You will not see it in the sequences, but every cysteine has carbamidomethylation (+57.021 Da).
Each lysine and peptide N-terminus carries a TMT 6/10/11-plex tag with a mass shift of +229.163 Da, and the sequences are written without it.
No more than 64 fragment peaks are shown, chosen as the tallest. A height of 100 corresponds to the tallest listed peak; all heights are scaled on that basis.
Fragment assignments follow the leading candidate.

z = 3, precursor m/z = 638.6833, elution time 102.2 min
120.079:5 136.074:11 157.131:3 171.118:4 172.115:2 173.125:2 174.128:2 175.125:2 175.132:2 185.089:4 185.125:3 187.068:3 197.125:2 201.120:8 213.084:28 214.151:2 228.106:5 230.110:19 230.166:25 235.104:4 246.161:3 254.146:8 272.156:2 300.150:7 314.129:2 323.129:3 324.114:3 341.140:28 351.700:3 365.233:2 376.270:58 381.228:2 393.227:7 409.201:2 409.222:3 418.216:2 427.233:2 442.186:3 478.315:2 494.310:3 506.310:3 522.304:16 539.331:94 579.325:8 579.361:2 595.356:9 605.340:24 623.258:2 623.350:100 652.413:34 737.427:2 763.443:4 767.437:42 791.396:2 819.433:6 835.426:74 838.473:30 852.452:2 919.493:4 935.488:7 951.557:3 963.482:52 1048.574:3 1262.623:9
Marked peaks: no assignments
Top candidate: no confident match

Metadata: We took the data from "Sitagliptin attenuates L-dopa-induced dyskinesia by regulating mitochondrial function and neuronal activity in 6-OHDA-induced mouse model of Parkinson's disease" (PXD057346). Organism(s): Mus musculus. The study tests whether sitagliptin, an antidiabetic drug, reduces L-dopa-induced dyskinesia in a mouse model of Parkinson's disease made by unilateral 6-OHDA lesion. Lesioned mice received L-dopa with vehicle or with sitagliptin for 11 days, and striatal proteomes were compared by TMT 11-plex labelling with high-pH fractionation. The sample: run type: fraction series; material: striatum; mixed conditions: vehicle + L-dopa and sitagliptin + L-dopa; fraction: fraction 09. The peptides come from proteins digested with trypsin. MS/MS on Orbitrap Exploris 240, fragmentation by HCD.